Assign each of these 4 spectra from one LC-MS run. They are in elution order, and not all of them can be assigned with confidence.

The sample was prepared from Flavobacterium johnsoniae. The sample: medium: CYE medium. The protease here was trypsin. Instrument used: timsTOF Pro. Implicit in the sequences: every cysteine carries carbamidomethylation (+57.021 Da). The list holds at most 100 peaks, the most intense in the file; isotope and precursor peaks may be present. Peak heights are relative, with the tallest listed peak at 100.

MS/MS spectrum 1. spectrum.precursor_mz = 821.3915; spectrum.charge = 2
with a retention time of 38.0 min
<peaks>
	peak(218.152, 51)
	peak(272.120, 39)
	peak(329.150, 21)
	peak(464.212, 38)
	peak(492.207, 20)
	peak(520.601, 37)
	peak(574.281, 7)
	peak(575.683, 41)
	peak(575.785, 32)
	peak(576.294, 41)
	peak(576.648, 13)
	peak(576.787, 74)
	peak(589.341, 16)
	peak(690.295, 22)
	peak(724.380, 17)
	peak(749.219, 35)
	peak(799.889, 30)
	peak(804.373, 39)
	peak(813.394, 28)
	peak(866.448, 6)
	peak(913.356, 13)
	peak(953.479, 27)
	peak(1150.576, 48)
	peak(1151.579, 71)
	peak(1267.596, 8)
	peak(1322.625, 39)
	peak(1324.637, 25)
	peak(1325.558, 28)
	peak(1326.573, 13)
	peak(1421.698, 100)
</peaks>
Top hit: GYVGDPTSNYN[Deamidated]GVVAK (confidence 65%) / GYVGDPTSN[Deamidated]YNGVVAK (confidence 15%) / another sequence or form (confidence 20%)
Assignments (best match): 218.152: y2, 464.212: a5, 492.207: b5, 575.785: y11^2+, 1150.576: y11, 1322.625: y13, 1325.558: b13, 1326.573: b13 M+1, 1421.698: y14

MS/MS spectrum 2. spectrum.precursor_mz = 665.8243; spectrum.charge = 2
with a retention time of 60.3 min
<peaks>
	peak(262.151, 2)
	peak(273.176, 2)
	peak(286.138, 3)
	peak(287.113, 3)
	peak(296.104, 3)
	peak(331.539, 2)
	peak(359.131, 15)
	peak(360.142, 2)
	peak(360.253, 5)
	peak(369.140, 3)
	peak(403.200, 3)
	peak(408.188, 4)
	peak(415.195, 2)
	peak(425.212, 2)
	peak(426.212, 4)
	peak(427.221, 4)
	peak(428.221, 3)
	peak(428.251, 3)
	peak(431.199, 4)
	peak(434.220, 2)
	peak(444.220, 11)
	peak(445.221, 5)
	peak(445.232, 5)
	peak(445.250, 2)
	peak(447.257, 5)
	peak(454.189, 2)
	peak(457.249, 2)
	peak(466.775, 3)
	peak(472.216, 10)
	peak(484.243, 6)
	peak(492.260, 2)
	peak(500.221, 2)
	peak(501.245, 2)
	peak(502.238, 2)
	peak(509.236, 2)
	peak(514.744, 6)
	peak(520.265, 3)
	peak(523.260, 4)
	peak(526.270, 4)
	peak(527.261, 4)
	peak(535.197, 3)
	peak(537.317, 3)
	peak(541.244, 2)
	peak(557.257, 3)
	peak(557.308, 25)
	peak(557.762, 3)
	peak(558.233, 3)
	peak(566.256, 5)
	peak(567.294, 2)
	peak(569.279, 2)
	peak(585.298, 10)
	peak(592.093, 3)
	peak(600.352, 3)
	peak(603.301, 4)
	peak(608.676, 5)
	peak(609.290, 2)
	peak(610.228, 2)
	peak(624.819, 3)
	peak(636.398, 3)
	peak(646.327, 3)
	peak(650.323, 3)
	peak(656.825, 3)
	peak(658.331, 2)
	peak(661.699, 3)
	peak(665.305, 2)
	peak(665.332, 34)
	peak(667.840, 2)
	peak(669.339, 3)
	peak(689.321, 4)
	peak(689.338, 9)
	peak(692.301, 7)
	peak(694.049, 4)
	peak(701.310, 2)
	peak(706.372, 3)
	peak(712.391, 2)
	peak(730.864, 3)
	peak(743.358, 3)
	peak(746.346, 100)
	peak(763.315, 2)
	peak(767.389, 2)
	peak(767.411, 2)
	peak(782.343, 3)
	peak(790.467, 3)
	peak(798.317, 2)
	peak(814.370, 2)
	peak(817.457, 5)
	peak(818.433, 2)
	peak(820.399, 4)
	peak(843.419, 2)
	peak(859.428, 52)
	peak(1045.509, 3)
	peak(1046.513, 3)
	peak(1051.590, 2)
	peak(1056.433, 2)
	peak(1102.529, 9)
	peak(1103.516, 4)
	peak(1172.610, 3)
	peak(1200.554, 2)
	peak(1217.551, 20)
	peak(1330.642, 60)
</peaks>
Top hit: LN[Deamidated]GWIGYTYSR (confidence 98%)
Formula: C62H87N15O18 | Calculated monoisotopic mass: 1329.6354 Da | Precursor error: -1.0 ppm | Backbone bonds with an ion: 9 of 10
Assignments: 262.151: y2, 286.138: b3, 408.188: y3-NH3, 425.212: y3, 444.220: a4, 445.221: a4 M+1, 472.216: b4, 509.236: y4-NH3, 514.744: y8-NH3^2+, 523.260: y8^2+, 526.270: y4, 557.308: a5, 567.294: b5-H2O, 585.298: b5, 609.290: y10^2+, 656.825: precursor-H2O^2+, 689.321: y5, 746.346: y6, 859.428: y7, 1045.509: y8, 1046.513: y8 M+1, 1102.529: y9, 1200.554: y10-NH3, 1217.551: y10, 1330.642: precursor

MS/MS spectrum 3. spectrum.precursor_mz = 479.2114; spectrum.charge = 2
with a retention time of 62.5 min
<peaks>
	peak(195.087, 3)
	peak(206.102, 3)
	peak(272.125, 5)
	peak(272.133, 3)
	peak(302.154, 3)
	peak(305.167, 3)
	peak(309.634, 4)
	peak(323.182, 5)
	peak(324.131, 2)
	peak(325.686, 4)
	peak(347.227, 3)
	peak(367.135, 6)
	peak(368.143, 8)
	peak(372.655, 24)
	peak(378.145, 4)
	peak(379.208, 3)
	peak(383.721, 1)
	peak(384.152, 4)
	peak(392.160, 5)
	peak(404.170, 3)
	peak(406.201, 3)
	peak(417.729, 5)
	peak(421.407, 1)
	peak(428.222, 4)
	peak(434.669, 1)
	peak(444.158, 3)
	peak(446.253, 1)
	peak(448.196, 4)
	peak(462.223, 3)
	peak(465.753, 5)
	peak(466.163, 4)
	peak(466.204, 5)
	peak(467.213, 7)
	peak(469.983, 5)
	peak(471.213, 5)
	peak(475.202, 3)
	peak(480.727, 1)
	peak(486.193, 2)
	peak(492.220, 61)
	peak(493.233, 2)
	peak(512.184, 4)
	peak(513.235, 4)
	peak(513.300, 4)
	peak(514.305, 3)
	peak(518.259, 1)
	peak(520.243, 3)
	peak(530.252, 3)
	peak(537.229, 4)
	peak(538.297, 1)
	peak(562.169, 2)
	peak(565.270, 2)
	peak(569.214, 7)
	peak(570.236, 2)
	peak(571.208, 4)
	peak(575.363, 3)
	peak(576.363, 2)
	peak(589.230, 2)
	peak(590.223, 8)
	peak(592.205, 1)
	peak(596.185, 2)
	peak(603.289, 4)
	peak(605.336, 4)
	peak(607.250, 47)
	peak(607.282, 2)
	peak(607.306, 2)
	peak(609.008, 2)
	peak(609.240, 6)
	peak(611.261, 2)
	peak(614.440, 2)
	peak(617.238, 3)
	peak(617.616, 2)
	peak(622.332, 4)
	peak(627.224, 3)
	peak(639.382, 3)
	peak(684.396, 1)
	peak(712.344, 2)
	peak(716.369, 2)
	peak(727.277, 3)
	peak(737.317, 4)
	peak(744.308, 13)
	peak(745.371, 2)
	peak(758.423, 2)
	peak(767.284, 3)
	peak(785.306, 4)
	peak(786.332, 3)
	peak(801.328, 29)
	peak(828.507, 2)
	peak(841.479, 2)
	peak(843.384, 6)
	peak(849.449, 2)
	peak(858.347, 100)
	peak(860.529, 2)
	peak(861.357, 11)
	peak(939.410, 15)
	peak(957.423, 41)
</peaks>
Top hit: VGGHDAMDR (confidence 99%)
Formula: C37H60N14O14S | Calculated monoisotopic mass: 956.4134 Da | Precursor error: -5.4 ppm | Backbone bonds with an ion: 6 of 8 | Species: Flavobacterium johnsoniae
Assignments: 195.087: internal GH, 272.133: y2-H2O, 324.131: internal HDA, 367.135: internal GGHD, 372.655: y6^2+, 392.160: b8^2+, 448.196: b5-H2O, 466.204: b5, 475.202: y4-NH3, 492.220: y4, 589.230: y5-H2O, 590.223: y5-NH3, 607.250: y5, 727.277: y6-NH3, 744.308: y6, 801.328: y7, 858.347: y8, 957.423: precursor

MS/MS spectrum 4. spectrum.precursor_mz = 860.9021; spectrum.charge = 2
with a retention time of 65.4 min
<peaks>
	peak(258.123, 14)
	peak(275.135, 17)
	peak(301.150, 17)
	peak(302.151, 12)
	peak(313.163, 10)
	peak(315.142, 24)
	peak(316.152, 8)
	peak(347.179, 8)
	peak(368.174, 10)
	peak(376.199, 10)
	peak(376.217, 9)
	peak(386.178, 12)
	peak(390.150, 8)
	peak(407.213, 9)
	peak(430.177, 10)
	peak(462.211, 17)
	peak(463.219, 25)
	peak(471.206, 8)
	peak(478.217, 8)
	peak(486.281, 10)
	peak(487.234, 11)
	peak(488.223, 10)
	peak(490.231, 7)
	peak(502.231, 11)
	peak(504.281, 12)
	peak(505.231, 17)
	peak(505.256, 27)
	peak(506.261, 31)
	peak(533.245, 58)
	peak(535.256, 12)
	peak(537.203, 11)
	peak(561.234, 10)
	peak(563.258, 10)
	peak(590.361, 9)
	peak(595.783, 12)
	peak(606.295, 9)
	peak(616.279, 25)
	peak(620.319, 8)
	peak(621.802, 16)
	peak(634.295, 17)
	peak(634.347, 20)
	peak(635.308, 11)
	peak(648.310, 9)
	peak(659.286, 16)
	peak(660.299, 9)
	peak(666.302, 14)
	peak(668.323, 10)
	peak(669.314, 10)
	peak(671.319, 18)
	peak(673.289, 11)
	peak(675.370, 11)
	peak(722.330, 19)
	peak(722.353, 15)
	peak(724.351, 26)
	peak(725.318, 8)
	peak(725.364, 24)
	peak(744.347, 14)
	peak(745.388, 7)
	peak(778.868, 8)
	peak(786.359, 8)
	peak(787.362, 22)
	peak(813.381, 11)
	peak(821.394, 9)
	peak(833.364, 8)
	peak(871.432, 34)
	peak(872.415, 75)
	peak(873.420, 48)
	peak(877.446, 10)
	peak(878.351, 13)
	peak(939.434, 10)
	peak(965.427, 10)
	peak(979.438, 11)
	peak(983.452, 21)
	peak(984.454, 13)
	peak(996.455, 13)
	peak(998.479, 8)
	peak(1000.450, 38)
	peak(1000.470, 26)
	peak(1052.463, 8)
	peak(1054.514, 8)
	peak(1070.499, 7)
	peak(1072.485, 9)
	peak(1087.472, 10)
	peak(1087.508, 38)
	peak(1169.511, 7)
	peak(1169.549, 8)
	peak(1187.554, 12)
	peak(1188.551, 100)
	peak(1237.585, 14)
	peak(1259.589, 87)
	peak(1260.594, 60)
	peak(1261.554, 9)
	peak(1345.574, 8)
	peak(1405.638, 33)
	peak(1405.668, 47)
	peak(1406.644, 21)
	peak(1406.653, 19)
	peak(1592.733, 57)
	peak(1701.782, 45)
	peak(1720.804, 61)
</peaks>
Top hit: GAWFATSQFGYQ[Deamidated]QTK (confidence 95%)
Formula: C80H109N19O24 | Calculated monoisotopic mass: 1719.7893 Da | Precursor error: +0.2 ppm | Backbone bonds with an ion: 11 of 14
Assignments: 315.142: b3, 376.217: y3, 462.211: b4, 505.256: y4, 533.245: b5, 535.256: y9-H2O^2+, 616.279: b6-H2O, 634.295: b6, 668.323: y5, 872.415: y7, 873.420: y7 M+1, 979.438: b9-NH3, 983.452: y8-NH3, 984.454: y8-NH3 M+1, 996.455: b9, 1000.470: y8, 1087.508: y9, 1188.551: y10, 1259.589: y11, 1260.594: y11 M+1, 1345.574: b12, 1592.733: y13